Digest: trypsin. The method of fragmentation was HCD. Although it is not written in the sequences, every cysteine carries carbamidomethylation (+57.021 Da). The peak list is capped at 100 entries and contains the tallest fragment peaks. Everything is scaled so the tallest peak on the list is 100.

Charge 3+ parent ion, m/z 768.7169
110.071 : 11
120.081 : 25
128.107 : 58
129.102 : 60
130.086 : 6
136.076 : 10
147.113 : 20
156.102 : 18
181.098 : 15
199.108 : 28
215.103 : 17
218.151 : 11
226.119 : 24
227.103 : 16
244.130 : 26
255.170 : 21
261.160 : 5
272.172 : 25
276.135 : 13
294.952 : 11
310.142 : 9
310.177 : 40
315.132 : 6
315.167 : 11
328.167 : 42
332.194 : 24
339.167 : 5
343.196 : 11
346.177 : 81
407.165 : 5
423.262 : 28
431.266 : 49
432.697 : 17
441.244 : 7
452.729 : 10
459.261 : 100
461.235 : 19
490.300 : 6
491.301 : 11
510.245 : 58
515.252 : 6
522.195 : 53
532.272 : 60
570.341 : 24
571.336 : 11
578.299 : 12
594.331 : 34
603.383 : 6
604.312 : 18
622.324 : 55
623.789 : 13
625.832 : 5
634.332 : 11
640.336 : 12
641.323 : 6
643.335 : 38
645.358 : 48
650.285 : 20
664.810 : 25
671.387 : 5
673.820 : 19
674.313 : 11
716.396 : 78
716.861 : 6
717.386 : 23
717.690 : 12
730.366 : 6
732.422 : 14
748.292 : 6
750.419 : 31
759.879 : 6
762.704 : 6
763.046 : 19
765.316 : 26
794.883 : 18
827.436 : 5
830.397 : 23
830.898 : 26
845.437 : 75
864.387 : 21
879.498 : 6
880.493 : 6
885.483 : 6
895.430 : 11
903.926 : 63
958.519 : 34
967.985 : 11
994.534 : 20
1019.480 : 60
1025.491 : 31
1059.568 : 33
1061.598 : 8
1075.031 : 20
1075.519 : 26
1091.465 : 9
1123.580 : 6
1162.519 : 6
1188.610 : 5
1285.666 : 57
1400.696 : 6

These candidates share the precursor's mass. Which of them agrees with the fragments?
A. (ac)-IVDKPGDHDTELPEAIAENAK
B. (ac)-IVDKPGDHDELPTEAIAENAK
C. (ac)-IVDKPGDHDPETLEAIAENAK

C

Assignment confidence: secure, 99%
Explained peaks: 110.071 Imm-H; 128.107 a1; 129.102 y1-18; 130.086 y1-17; 147.113 y1; 156.102 b1; 199.108 int(PE-28); 215.103 int(VD); 218.151 y2; 227.103 int(PE); 244.130 int(DK); 255.170 b2; 315.132 int(AEN); 315.167 y3-17; 332.194 y3; 343.196 int(VDK); 407.165 int(PGDH); 452.729 b8^2+; 461.235 y4; 510.245 b9^2+; 515.252 y5-17; 522.195 int(PGDHD); 532.272 y5; 634.332 y12-18^2+; 643.335 y12^2+; 645.358 y6; 664.810 b12-18^2+; 673.820 b12^2+; 716.396 y7; 730.366 b13^2+; 762.704 precursor-18^3+; 763.046 precursor-17^3+; 794.883 b14^2+; 827.436 y8-18; 830.397 b15^2+; 830.898 b15^2+ iso1; 845.437 y8; 895.430 y17-17^2+; 903.926 y17^2+; 958.519 y9; 967.985 y18^2+; 1019.480 b9; 1025.491 y19^2+; 1059.568 y10; 1075.031 y20^2+; 1188.610 y11; 1285.666 y12; 1400.696 y13